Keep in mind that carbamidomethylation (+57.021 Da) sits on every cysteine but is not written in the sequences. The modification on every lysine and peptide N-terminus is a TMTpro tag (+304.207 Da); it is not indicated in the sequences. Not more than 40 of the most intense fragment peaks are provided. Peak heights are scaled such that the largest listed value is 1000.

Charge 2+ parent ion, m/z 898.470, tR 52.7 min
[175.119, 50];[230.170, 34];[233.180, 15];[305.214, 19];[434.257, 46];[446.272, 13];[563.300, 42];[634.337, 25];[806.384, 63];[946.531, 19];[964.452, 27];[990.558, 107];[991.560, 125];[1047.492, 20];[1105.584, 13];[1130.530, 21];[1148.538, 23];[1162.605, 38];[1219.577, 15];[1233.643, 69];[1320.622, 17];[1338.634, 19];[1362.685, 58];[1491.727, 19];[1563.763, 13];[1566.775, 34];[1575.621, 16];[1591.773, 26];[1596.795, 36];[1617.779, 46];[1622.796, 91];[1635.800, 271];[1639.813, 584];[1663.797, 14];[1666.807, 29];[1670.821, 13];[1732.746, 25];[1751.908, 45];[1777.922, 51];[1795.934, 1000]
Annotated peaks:
  175.119 y(1)+
  305.214 cleaved tag
  434.257 b(1)+
  563.300 b(2)+
  634.337 b(3)+
  806.384 b(5)+
  964.452 b(7)+
  990.558 y(10)+
  991.560 y(10)+ M+1
  1047.492 b(8)-H2O+
  1105.584 y(11)+
  1148.538 b(9)-H2O+
  1162.605 y(12)+
  1219.577 b(10)-H2O+
  1233.643 y(13)+
  1320.622 b(11)-H2O+
  1338.634 b(11)+
  1362.685 y(14)+
  1795.934 parent+
Call: EEAGDGTTTATVLAR - 99%
Modified residues: only the fixed ones | Theoretical neutral mass: 1794.9284 Da | Explained intensity: 56% | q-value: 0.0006 | Neutral mass: 1794.925 Da | Cleavage: one end was not made by the enzyme

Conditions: organism=Rattus norvegicus. Sample conditions: material: hippocampus; time: young adult (8 weeks old at start); tmt mix: ethanol gavage and water gavage rats; fraction: 8. Digestion of the proteins employed trypsin. Recorded on Q Exactive HF.